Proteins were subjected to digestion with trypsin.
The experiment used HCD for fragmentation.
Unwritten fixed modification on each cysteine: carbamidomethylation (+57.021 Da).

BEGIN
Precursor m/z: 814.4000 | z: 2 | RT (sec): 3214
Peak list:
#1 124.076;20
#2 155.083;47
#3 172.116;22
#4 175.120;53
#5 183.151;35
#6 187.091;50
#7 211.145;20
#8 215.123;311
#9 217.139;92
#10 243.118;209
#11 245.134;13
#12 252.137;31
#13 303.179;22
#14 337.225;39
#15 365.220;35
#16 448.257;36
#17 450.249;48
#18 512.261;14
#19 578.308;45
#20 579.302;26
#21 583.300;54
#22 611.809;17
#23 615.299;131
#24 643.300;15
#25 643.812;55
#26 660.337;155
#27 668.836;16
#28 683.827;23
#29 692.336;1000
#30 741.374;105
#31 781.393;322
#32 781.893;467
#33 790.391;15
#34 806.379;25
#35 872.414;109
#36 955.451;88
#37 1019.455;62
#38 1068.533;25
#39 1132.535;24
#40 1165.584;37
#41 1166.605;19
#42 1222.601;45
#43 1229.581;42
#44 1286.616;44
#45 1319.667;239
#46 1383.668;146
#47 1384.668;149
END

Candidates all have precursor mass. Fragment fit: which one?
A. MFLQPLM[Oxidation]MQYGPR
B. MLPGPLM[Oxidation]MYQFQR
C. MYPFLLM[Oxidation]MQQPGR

Answer: B (MLPGPLM[Oxidation]MYQFQR). Matched b and y fragment ions: 1 for A, 15 for B and 1 for C.

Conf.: 0.98
Assigned peaks: 692.336 = y11++ | 1319.667 = y11-CH4SO+ | 660.337 = y11-CH4SO++ | 1384.668 = y11+ isotope | 1383.668 = y11+ | 615.299 = y9++ | 872.414 = y6+ | 741.374 = y5+ | 217.139 = a2+ | 955.451 = y7-CH4SO+ | 1019.455 = y7+ | 643.812 = y10++ | 583.300 = y9-CH4SO++ | 175.120 = y1+ | 450.249 = y3+ | 155.083 = int PG | 578.308 = y4+ | 1286.616 = y10+ | 1229.581 = y9+ | 1165.584 = y9-CH4SO+ | 183.151 = int LP-CO | 365.220 = int LPGP | 252.137 = int PGP | 1068.533 = y8-CH4SO+ | 1132.535 = y8+ | 683.827 = y11-NH3++ | 303.179 = y2+ | 211.145 = int LP | 611.809 = y10-CH4SO++ | 643.300 = int PGPLM[Oxidation]M | 512.261 = int PGPLM[Oxidation] | 245.134 = b2+